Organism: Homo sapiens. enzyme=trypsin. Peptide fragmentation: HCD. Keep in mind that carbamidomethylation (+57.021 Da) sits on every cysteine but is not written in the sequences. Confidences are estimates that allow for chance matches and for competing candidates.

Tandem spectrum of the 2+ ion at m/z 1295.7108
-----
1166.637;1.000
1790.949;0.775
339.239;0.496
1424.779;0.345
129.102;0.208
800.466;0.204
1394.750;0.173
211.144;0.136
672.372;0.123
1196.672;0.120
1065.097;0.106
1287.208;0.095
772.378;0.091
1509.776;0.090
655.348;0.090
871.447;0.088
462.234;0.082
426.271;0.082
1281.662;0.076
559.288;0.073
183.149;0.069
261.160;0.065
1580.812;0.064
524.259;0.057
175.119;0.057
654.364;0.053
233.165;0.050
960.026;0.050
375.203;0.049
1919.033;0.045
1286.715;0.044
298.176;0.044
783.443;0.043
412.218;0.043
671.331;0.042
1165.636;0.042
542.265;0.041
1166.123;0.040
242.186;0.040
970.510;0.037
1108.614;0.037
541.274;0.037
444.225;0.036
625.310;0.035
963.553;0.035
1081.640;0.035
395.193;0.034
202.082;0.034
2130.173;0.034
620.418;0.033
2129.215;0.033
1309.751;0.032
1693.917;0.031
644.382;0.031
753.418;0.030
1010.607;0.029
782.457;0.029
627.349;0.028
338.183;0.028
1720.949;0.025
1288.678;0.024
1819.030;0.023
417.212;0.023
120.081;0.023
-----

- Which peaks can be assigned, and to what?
  y1	175.119
y2	338.183
y3	524.259
y4	671.331
y5	772.378
y6	871.447
y7	970.510
y9	1166.637
y10	1281.662
y11	1394.750
y12	1509.776
y13	1580.812
y15	1790.949
y16	1919.033
y16^2+	960.026
y18^2+	1065.097
y19^2+	1108.614
y20^2+	1165.636
b2	261.160
b3	375.203
b4	462.234
b5	559.288
b6	672.372
b7	800.466
b9	1010.607
b10	1081.640
b11	1196.672
b12	1309.751
b13	1424.779
b17	1819.030
b4-18	444.225
b5-18	541.274
b5-17	542.265
b6-18	654.364
b6-17	655.348
b7-18	782.457
b7-17	783.443
a2	233.165
int PL-28	183.149
int NS	202.082
int PL	211.144
int LK	242.186
int SPL	298.176
int PLK	339.239
int NSPL	412.218
int SPLK	426.271
int PLKPLA	620.418
F immonium	120.081

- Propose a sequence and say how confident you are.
  LFNSPLKPLADLDPVVVTFWYR (very strong)

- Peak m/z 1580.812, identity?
  That's y13 at m/z 1580.812, in other words the last 13 residues (ADLDPVVVTFWYR), charge 1+.

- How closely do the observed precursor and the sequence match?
  We calculate m/z 1295.7070, so the error is +2.9 ppm.

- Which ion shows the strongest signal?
  m/z 1166.637 is y9: the last 9 residues (PVVVTFWYR), charge 1+.